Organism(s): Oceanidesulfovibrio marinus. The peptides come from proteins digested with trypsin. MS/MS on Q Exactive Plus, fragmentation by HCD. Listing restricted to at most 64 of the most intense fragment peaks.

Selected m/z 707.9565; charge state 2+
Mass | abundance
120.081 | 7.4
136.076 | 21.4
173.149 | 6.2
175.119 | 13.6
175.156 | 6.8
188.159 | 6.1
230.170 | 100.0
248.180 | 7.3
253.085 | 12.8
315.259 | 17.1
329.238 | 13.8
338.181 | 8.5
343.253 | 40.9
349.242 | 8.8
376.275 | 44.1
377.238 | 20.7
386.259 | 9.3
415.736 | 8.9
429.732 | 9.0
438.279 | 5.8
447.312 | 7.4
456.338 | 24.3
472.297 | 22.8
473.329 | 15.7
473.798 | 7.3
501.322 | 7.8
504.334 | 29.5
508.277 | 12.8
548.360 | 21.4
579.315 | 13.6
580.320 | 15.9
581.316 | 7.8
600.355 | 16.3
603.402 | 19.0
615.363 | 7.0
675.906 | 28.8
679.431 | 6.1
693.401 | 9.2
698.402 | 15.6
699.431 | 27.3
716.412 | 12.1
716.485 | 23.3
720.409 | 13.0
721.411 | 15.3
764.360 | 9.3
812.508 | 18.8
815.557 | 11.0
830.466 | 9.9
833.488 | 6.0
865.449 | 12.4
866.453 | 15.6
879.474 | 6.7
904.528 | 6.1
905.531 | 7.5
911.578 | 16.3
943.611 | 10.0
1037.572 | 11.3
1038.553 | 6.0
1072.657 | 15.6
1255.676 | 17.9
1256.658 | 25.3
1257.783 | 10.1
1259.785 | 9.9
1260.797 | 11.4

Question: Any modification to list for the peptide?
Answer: Modified: yes (a TMT 6/10/11-plex tag on the N-terminus and a TMT 6/10/11-plex tag on K8).

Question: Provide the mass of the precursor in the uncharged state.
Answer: 1413.898 Da. Working: subtract the proton mass 1.00728 from the m/z, then multiply by 2.

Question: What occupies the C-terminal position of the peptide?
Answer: K = lysine.

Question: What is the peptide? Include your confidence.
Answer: [+229.1629]-IEQVLVQK[+229.1629] 99%

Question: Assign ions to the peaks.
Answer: 376.275 is y1, 504.334 is y2, 603.402 is y3, 716.485 is y4, 815.557 is y5, 943.611 is y6, 1072.657 is y7, 343.253 is b1, 472.297 is b2, 600.355 is b3, 812.508 is b5, 911.578 is b6, 315.259 is a1, 230.170 is whole tag
Further peaks fit a co-eluting peptide: [+229.1629]-FMAIGDTAK[+229.1629], 2+, precursor 706.41. Ions: 447.312 is y2, 508.277 is b2, 548.360 is y3, 579.315 is b3, 720.409 is y5, 833.488 is y6, 904.528 is y7